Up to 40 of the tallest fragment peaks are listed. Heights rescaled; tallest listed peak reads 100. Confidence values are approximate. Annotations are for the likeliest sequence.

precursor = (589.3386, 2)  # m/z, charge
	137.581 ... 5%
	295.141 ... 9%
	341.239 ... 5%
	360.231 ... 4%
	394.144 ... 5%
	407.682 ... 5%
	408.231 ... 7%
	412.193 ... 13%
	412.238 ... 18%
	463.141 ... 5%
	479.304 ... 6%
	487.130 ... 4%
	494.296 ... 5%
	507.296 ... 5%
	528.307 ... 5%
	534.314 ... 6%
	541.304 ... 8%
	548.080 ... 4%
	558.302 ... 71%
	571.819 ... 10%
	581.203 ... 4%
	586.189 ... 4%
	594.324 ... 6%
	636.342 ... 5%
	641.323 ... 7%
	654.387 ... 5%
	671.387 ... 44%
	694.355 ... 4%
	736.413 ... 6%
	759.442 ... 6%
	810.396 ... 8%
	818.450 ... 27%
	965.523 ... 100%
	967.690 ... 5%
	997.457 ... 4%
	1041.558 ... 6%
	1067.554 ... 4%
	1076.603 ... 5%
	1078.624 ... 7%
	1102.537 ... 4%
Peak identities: y4 = 558.302; y5 +L = 671.387; y6 +F = 818.450; y7 +F = 965.523; b3 +VIF = 360.231; b4 +F = 507.296; a4 = 479.304; internal FF = 295.141; internal IFF = 408.231
Best hit: VIFFLPWQK (prob. 99%)
Modified residues: none
Calculated monoisotopic mass: 1176.6696 Da
Mass error: -5.9 ppm
Intensity explained: 59%
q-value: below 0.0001
Source protein: Glycerol-3-phosphate dehydrogenase, mitochondrial (GPD2, P43304)
Location: 340-348
Protein's organism: Homo sapiens
Order taken from the database: V1-I2, P6-K9

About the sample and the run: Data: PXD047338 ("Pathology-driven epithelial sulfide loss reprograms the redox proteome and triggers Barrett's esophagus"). This one is from Homo sapiens. Experimental condition: material: esophageal biopsy. Peptides were produced with trypsin as the protease. Mass spectrometer: timsTOF Pro 2.